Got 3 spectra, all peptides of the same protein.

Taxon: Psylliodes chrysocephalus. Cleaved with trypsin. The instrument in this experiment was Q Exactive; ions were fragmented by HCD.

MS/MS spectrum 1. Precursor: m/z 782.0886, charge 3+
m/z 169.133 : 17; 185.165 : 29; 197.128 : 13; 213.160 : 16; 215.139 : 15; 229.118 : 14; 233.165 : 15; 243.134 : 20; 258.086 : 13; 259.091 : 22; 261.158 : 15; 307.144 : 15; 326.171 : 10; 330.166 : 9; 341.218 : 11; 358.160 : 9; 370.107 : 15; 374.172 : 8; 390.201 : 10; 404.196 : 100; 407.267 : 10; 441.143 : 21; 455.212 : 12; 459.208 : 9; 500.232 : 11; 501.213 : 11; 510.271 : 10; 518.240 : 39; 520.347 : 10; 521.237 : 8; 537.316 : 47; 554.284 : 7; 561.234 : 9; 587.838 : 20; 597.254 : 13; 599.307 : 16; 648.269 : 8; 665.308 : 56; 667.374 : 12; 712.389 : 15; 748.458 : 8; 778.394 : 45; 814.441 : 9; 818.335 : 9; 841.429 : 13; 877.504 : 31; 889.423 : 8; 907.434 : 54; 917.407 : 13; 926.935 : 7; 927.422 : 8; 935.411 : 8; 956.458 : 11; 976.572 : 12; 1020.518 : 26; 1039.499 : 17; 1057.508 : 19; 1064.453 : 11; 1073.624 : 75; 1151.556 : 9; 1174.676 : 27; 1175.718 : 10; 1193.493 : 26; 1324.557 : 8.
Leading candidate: VIQEELEDTITPVEEVLFLK
Match confidence: high, 99%
Could also be: none found
Annotation:
185.17,a2
213.16,b2
326.17,internal PVE
330.17,internal DTI
341.22,b3
358.16,internal LED
407.27,y3
455.21,internal PVEE
459.21,internal LEDT
500.23,internal IQEE
520.35,y4
537.32,y9++
554.28,internal PVEEV
587.84,y10++
599.31,b5
712.39,b6
748.46,y6
841.43,b7
877.50,y7
956.46,b8
976.57,y8
1039.50,b9-H2O
1057.51,b9
1073.62,y9
1174.68,y10

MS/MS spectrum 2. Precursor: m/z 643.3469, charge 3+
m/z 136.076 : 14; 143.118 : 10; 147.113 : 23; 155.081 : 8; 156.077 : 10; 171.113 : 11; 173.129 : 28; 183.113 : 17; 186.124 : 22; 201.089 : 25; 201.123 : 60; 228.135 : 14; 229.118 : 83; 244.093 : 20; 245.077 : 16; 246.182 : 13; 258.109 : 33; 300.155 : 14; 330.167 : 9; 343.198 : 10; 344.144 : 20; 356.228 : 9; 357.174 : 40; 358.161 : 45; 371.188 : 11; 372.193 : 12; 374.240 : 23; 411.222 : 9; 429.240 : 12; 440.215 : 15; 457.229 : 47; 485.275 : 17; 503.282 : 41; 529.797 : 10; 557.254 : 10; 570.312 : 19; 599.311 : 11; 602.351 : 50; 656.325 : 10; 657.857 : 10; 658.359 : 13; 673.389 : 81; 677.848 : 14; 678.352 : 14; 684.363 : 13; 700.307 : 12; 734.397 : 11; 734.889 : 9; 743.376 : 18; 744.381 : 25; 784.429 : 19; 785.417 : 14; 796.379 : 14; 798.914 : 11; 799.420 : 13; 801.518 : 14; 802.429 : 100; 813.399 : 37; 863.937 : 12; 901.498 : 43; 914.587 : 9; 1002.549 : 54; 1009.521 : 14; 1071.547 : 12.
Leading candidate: LDEVINELTVEAVEQVK
Match confidence: high, 99%
Could also be: none found
Annotation:
143.12,internal AV-CO
147.11,y1
171.11,internal AV
201.09,internal EA
201.12,a2
228.14,internal IN
229.12,b2
244.09,internal NE
245.08,internal DE
246.18,y2
258.11,internal EQ
300.16,internal VEA
330.17,a3
344.14,internal DEV
356.23,y3-H2O
358.16,b3
374.24,y3
457.23,b4
485.28,y4-H2O
503.28,y4
570.31,b5
602.35,y5
673.39,y6
684.36,b6
796.38,b7-NH3
802.43,y7
813.40,b7
901.50,y8
1002.55,y9
1009.52,b9-H2O

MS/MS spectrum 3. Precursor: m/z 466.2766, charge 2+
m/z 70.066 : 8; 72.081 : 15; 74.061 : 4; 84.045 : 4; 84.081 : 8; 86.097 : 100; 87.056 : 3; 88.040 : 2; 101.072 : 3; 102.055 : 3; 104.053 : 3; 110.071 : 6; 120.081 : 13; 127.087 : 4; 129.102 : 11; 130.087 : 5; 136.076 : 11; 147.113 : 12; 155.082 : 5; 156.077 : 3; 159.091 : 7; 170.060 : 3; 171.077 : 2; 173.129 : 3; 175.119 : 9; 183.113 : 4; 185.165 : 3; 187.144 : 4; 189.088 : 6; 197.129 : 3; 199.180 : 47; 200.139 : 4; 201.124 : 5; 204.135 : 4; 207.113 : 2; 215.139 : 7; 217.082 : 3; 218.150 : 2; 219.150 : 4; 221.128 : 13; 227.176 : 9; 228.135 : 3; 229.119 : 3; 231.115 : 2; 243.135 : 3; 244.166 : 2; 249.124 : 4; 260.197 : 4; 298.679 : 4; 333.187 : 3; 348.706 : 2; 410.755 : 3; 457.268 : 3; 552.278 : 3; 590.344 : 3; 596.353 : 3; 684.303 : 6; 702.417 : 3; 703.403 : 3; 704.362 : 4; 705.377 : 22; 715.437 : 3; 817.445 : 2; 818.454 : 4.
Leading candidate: LIDAASTIK
Match confidence: high, 99%
Could also be: none found
Annotation:
74.06,T immonium
84.08,K-NH3 immonium
86.10,L/I immonium
88.04,D immonium
129.10,y1-H2O
130.09,y1-NH3
147.11,y1
171.08,internal ST-H2O
187.14,internal TI-CO
189.09,internal ST
197.13,internal TI-H2O
199.18,a2
201.12,internal ID-CO
215.14,internal TI
227.18,b2
229.12,internal ID
260.20,y2
457.27,prec-H2O++
705.38,y7
818.45,y8

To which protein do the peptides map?
Myosin light chain kinase, smooth muscle (PSYICH_LOCUS3362, A0A9P0G9M1).